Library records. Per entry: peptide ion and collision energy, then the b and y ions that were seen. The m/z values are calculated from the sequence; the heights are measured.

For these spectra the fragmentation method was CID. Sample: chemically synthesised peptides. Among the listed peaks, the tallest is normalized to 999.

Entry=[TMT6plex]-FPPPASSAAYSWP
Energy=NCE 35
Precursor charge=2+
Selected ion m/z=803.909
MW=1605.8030
M/Z | relative abundance | Annotation
--- | --- | ---
302.1499 | 31 | y2
377.2386 | 156 | b1
474.2914 | 31 | b2
571.3442 | 375 | b3
623.2824 | 31 | y5
668.3969 | 94 | b4
694.3195 | 281 | y6
739.4340 | 187 | b5
781.3515 | 999 | y7
826.4661 | 31 | b6
913.4981 | 62 | b7
984.5352 | 62 | b8
1036.4734 | 31 | y10
1055.5723 | 94 | b9
1218.6356 | 62 | b10
1230.5790 | 31 | y12
1305.6677 | 94 | b11

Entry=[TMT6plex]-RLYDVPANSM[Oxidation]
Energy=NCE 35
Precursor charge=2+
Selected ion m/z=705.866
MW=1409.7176
M/Z | relative abundance | Annotation
--- | --- | ---
253.0853 | 30 | y2
367.1282 | 40 | y3
386.2713 | 40 | b1
438.1653 | 30 | y4
438.7607 | 50 | b5++
487.2870 | 70 | b6++
499.3554 | 30 | b2
522.8056 | 50 | b7++
535.2181 | 599 | y5
579.8271 | 330 | b8++
623.3431 | 370 | b9++
634.2865 | 470 | y6
662.4187 | 150 | b3
749.3134 | 10 | y7
777.4457 | 999 | b4
876.5141 | 779 | b5
912.3768 | 10 | y8
1044.6040 | 90 | b7
1158.6469 | 90 | b8
1245.6790 | 30 | b9

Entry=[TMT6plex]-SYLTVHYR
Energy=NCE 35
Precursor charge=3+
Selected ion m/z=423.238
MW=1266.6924
M/Z | relative abundance | Annotation
--- | --- | ---
175.1190 | 40 | y1
238.1242 | 230 | y3++
287.6584 | 175 | y4++
338.1823 | 230 | y2
465.7660 | 27 | b6++
475.2412 | 999 | y3
476.2560 | 270 | y7++
480.2656 | 162 | b2
547.2976 | 27 | b7++
574.3096 | 108 | y4
593.3496 | 122 | b3
675.3573 | 67 | y5
694.3973 | 108 | b4
793.4657 | 54 | b5

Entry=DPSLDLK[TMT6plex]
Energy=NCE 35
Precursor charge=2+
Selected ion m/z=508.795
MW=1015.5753
M/Z | relative abundance | Annotation
--- | --- | ---
213.0870 | 30 | b2
300.1190 | 100 | b3
359.2390 | 20 | y4++
376.2757 | 999 | y1
402.7551 | 50 | y5++
413.2031 | 110 | b4
451.2814 | 110 | y6++
489.3598 | 410 | y2
528.2300 | 210 | b5
604.3867 | 789 | y3
641.3141 | 250 | b6
717.4708 | 140 | y4
804.5028 | 60 | y5

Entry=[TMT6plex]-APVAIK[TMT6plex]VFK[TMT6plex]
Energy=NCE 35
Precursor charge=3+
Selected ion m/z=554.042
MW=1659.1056
M/Z | relative abundance | Annotation
--- | --- | ---
188.6415 | 10 | y1++
301.2073 | 170 | b1
376.2757 | 60 | y1
490.3389 | 100 | y4++
497.3285 | 20 | b3
519.8574 | 140 | b6++
523.3442 | 110 | y2
546.8809 | 40 | y5++
568.3656 | 40 | b4
569.3916 | 60 | b7++
582.3995 | 110 | y6++
622.4125 | 80 | y3
631.9337 | 30 | y7++
642.9258 | 60 | b8++
680.4600 | 999 | y8++
681.4497 | 140 | b5
979.6705 | 20 | y4

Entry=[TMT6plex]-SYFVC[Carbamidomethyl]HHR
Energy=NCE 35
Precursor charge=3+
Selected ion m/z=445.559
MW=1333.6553
M/Z | relative abundance | Annotation
--- | --- | ---
156.5926 | 30 | y2++
175.1190 | 340 | y1
225.1220 | 120 | y3++
305.1374 | 270 | y4++
312.1779 | 430 | y2
317.2022 | 50 | b1
354.6716 | 160 | y5++
428.2057 | 150 | y6++
449.2368 | 50 | y3
480.2656 | 390 | b2
509.7374 | 20 | y7++
512.2496 | 250 | b6++
580.7791 | 450 | b7++
609.2674 | 929 | y4
627.3340 | 999 | b3
708.3358 | 130 | y5
726.4024 | 509 | b4
886.4330 | 200 | b5
1023.4919 | 90 | b6

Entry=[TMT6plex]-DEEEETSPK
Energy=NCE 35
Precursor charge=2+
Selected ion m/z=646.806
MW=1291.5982
M/Z | relative abundance | Annotation
--- | --- | ---
244.1656 | 562 | y2
331.1976 | 125 | y3
345.1971 | 125 | b1
432.2453 | 437 | y4
474.2397 | 187 | b2
561.2878 | 250 | y5
603.2823 | 437 | b3
690.3304 | 125 | y6
732.3250 | 437 | b4
819.3730 | 62 | y7
861.3676 | 937 | b5
948.4156 | 125 | y8
962.4152 | 312 | b6
1049.4473 | 999 | b7

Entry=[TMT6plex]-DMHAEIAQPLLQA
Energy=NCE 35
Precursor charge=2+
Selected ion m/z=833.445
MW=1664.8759
M/Z | relative abundance | Annotation
--- | --- | ---
331.1976 | 30 | y3
345.1971 | 40 | b1
463.7338 | 70 | b6++
476.2376 | 10 | b2
499.2523 | 70 | b7++
541.3344 | 390 | y5
563.2816 | 519 | b8++
595.8300 | 20 | y11++
611.8080 | 170 | b9++
613.2966 | 40 | b3
668.3500 | 420 | b10++
669.3930 | 280 | y6
684.3337 | 40 | b4
724.8921 | 529 | b11++
740.4301 | 30 | y7
788.9214 | 739 | b12++
813.3763 | 80 | b5
853.5142 | 10 | y8
926.4603 | 200 | b6
982.5568 | 10 | y9
997.4974 | 250 | b7
1125.5560 | 999 | b8
1321.6932 | 30 | y12
1335.6929 | 50 | b10
1448.7769 | 60 | b11

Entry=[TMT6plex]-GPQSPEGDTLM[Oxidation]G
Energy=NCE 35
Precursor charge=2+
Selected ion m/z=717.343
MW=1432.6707
M/Z | relative abundance | Annotation
--- | --- | ---
223.0747 | 193 | y2
287.1917 | 35 | b1
336.1588 | 70 | y3
437.2065 | 88 | y4
512.3030 | 245 | b3
552.2334 | 70 | y5
599.3350 | 421 | b4
609.2549 | 158 | y6
696.3878 | 421 | b5
738.2974 | 88 | y7
825.4304 | 316 | b6
835.3502 | 368 | y8
882.4518 | 210 | b7
922.3823 | 210 | y9
997.4788 | 333 | b8
1098.5265 | 210 | b9
1147.4935 | 53 | y11
1211.6106 | 999 | b10

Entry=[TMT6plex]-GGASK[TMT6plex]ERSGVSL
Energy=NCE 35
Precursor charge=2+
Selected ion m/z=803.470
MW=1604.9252
M/Z | relative abundance | Annotation
--- | --- | ---
344.2131 | 10 | b2
415.2502 | 20 | b3
494.7950 | 30 | b6++
572.8456 | 70 | b7++
596.3484 | 10 | y9++
616.3616 | 20 | b8++
618.3569 | 120 | y6
631.8669 | 10 | y10++
644.8723 | 60 | b9++
660.3777 | 10 | y11++
694.4066 | 140 | b10++
737.9225 | 230 | b11++
747.3995 | 999 | y7
859.5402 | 30 | b5
988.5828 | 110 | b6
1104.6575 | 20 | y8
1191.6895 | 20 | y9
1262.7266 | 10 | y10
1319.7480 | 20 | y11

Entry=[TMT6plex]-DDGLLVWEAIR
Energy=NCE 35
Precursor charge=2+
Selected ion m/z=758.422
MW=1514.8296
M/Z | relative abundance | Annotation
--- | --- | ---
288.2030 | 30 | y2
345.1971 | 250 | b1
359.2401 | 180 | y3
387.2189 | 40 | y6++
443.7609 | 20 | y7++
460.2241 | 749 | b2
488.2827 | 70 | y4
500.3029 | 30 | y8++
517.2455 | 180 | b3
528.8137 | 130 | y9++
586.3271 | 30 | y10++
630.3297 | 290 | b4
674.3621 | 270 | y5
743.4137 | 509 | b5
773.4304 | 160 | y6
842.4821 | 739 | b6
886.5145 | 220 | y7
999.5986 | 60 | y8
1028.5614 | 180 | b7
1056.6200 | 999 | y9
1157.6040 | 280 | b8
1171.6470 | 240 | y10
1228.6411 | 200 | b9
1341.7252 | 110 | b10

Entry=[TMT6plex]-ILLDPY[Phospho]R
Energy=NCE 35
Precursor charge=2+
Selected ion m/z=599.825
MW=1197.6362
M/Z | relative abundance | Annotation
--- | --- | ---
315.6178 | 20 | y4++
343.2543 | 40 | b1
428.7019 | 10 | y6++
456.3383 | 50 | b2
515.2014 | 949 | y3
569.4224 | 50 | b3
630.2283 | 20 | y4
684.4493 | 999 | b4
743.3124 | 20 | y5
856.3964 | 60 | y6
1024.5317 | 20 | b6

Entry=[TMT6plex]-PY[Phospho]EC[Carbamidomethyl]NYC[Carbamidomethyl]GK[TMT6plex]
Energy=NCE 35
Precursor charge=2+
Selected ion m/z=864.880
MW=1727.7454
M/Z | relative abundance | Annotation
--- | --- | ---
327.2230 | 20 | b1
376.2757 | 659 | y1
378.6992 | 40 | y4++
433.2972 | 709 | y2
515.7360 | 50 | y6++
570.2526 | 220 | b2
580.2573 | 10 | y7++
593.3278 | 999 | y3
699.2952 | 899 | b3
701.7722 | 140 | y8++
756.3912 | 719 | y4
859.3259 | 20 | b4
870.4341 | 210 | y5
973.3688 | 480 | b5
1030.4647 | 849 | y6
1136.4321 | 669 | b6
1159.5073 | 260 | y7
1296.4628 | 330 | b7
1353.4843 | 310 | b8
1402.5370 | 260 | y8